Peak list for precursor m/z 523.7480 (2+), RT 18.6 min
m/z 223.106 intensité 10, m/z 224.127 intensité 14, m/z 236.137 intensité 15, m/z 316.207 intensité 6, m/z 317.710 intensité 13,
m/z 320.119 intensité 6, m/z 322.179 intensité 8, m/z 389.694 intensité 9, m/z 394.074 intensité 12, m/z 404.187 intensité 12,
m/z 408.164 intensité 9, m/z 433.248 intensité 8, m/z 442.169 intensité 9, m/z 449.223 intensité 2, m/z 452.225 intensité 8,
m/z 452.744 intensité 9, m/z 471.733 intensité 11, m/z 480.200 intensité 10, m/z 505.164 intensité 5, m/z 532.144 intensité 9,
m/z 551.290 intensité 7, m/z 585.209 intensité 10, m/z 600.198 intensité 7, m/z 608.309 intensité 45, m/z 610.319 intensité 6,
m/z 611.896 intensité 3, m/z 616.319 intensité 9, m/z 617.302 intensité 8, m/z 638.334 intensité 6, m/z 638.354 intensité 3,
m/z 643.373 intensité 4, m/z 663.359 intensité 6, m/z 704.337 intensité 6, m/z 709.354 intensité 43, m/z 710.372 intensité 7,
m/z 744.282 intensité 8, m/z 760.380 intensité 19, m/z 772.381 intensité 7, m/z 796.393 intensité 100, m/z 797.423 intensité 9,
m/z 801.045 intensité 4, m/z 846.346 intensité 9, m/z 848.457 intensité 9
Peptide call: SYSTGVNYR
Est. probability: 0.99
Formula: C45H67N13O16
Monoisotopic mass: 1045.4829 Da
Mass error: -1.4 ppm
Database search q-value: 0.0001
Observed mass: 1045.481 Da
Order not shown by the fragments: S1-Y2, N7-R9
Interpreted peaks: 452.225 = y3 +NYR | 551.290 = y4 +V | 608.309 = y5 +G | 709.354 = y6 +T | 796.393 = y7 +S | 389.694 = y7-H2O^2+ | 320.119 = b3-H2O | 223.106 = a2

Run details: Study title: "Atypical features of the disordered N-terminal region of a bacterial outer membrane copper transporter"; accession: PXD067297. The biological material was derived from Caulobacter vibrioides NA1000. Enzymatic digestion was performed using trypsin. The data come from timsTOF Pro.